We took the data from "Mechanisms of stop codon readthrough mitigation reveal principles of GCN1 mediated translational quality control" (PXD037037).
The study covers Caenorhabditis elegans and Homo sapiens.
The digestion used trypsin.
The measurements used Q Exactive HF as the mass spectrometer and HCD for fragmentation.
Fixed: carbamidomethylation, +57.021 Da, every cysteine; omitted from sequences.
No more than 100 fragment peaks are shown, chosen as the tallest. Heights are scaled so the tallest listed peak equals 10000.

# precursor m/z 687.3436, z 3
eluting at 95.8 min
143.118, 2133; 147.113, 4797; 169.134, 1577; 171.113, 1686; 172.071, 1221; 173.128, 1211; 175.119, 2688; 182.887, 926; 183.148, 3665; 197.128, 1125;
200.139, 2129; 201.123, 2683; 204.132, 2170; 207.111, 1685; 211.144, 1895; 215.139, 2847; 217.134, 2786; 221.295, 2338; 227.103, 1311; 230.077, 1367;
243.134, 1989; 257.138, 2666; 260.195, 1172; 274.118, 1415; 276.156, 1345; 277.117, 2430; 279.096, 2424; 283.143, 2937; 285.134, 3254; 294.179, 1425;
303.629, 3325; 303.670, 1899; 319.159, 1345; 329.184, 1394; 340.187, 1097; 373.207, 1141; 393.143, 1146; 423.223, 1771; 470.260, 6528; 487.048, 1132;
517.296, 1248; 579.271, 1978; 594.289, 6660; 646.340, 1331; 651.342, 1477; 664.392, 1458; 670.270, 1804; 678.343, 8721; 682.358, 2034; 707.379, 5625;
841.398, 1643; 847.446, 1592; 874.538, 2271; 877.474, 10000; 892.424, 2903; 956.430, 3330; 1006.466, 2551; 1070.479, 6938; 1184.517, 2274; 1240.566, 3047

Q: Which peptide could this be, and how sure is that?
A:
1) RAM(+15.99)FGVYDNIGILGNFEK: secure, 99%

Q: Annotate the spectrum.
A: 147.113 y1 | 276.156 y2 | 393.143 int(YDN) | 423.223 y3 | 579.271 b5 | 594.289 y5 | 678.343 b6 | 707.379 y6 | 841.398 b7 | 877.474 y8 | 956.430 b8 | 1070.479 b9 | 1240.566 b11

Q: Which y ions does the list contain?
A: y1, y2, y3, y5, y6 and y8.